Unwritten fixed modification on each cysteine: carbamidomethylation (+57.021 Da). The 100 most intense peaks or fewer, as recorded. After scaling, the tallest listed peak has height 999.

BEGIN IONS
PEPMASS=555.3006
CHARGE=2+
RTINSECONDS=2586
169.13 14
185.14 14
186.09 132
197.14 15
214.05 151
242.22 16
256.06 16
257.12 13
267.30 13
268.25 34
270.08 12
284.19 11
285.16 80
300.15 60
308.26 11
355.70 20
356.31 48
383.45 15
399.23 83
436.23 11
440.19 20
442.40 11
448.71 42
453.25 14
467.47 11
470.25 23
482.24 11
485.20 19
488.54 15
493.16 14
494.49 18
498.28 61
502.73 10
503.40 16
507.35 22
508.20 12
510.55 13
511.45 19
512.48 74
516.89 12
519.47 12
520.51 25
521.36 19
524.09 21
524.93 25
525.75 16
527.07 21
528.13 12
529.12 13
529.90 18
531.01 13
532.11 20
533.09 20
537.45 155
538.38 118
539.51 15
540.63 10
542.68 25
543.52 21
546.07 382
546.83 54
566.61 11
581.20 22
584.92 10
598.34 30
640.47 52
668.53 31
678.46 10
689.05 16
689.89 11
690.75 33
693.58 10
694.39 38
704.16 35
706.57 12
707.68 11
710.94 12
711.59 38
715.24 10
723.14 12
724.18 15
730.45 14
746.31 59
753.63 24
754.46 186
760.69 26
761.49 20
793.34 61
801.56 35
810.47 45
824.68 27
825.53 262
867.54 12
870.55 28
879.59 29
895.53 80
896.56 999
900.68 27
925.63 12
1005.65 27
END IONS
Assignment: NVAANQLVDR[Label:13C(6)15N(4)] (confidence 99%)
Modified residues: a heavy SILAC label on R10; Chemical formula: C39[13C]6H78N12[15N]4O16; Calculated monoisotopic mass: 1108.5864 Da; Cleavages seen: 7 of 9; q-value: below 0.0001; From protein: Uncharacterized protein (NWMN_1463, A0A0H3K8S8); Protein positions: 59-68; Residues whose order the peaks leave open: N1-V2, D9-R10
Identified fragments: 896.56 -> y8; 546.07 -> precursor-H2O^2; 825.53 -> y7; 754.46 -> y6; 214.05 -> b2; 186.09 -> a2; 399.23 -> y3; 285.16 -> b3; 512.48 -> y4; 793.34 -> b8-NH3; 300.15 -> y2; 640.47 -> y5; 356.31 -> b4; 810.47 -> b8; 694.39 -> b7-NH3; 711.59 -> b7; 268.25 -> b3-NH3; 598.34 -> b6; 879.59 -> y8-NH3; 470.25 -> b5; 581.20 -> b6-NH3

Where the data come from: The sample originates from Staphylococcus aureus subsp. aureus str. Newman. Proteolysis: trypsin. MS2 fragmentation method: CID. Low-resolution MS/MS; allow 0.5 m/z on fragment masses.